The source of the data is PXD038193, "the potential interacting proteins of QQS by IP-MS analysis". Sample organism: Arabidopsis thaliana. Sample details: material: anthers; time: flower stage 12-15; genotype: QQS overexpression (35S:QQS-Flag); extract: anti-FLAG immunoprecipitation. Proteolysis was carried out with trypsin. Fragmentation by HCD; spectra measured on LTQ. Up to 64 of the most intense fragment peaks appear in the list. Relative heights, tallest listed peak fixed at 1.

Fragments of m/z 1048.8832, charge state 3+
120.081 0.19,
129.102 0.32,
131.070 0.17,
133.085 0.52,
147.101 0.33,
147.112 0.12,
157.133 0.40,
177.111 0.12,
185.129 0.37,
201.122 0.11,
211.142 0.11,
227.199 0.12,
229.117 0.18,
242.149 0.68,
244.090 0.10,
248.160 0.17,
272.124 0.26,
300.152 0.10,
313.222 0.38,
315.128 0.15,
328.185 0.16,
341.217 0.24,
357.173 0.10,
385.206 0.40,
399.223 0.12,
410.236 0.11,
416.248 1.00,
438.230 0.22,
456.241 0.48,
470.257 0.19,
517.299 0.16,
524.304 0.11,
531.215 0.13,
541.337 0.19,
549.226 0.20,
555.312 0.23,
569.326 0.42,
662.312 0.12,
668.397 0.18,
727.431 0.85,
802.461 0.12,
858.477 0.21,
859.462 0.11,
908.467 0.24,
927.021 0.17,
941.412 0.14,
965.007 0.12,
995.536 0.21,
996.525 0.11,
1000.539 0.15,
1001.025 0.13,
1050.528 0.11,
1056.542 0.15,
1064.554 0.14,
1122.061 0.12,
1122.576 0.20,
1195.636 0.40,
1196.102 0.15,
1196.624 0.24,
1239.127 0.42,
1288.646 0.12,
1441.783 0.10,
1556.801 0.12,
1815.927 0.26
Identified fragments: {"imm F": 120.081, "y1-H2O": 129.102, "y1": 147.112, "a2": 157.133, "b2": 185.129, "internal IS": 201.122, "internal PL": 211.142, "internal DL": 229.117, "b3": 242.149, "internal DQ": 244.090, "y2": 248.160, "internal GVD": 272.124, "a4": 313.222, "internal DQA": 315.128, "internal VDL": 328.185, "b4": 341.217, "internal LGVD": 385.206, "y4-NH3": 399.223, "y4": 416.248, "b5-H2O": 438.230, "b5": 456.241, "y5": 517.299, "b6": 569.326, "b7": 668.397, "y7": 727.431, "y8": 858.477, "y17^2": 908.467, "y18^2": 965.007, "y9": 995.536, "y19^2": 1000.539, "y20^2": 1064.554, "y21^2": 1122.061, "y11": 1195.636, "y23^2": 1239.127, "y24^2": 1288.646, "y13": 1441.783, "y14": 1556.801, "y17": 1815.927}
What it could be: {"ALGVDLVSFDQAISTADFVSLHMPLTPATK": "almost certain, 99%"}
Elemental formula: C142H226N34O44S; Calculated monoisotopic mass: 3143.6213 Da; Explained intensity: 70%; Order not fixed by the main ion series: A1-L2, S8-F9, S14-A16, F18-V19, S20-L21, P24-L25, P27-A28